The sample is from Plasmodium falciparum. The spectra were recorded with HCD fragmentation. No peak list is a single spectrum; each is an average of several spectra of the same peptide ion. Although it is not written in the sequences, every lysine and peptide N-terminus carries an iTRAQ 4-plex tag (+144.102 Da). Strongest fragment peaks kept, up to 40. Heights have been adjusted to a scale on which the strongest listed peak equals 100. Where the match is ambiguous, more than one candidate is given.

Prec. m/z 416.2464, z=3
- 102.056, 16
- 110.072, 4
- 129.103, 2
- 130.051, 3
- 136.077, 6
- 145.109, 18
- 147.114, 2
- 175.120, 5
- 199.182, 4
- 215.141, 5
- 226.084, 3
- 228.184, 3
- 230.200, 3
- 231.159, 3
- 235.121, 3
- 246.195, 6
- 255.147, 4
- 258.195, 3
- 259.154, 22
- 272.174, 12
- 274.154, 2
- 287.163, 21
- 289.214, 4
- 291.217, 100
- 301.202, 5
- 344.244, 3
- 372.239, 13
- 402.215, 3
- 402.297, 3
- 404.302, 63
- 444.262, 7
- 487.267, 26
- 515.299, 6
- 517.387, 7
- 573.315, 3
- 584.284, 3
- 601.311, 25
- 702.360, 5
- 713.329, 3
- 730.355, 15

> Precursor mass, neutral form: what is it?
1245.717 Da, the result of (m/z minus 1.00728) times 3.

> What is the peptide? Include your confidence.
#1 NLDNELIK | 99%

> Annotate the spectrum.
| m/z | ion |
|---|---|
| 291.22 | y1 |
| 404.30 | y2 |
| 487.27 | b3 |
| 601.31 | b4 |
| 259.15 | b1 |
| 145.11 | cleaved tag |
| 102.06 | immonium E |
| 730.36 | b5 |
| 372.24 | b2 |
| 517.39 | y3 |
| 702.36 | a5 |
| 713.33 | b5-NH3 |
| 344.24 | a2 |
| 584.28 | b4-NH3 |
| 231.16 | a1 |
| 573.32 | a4 |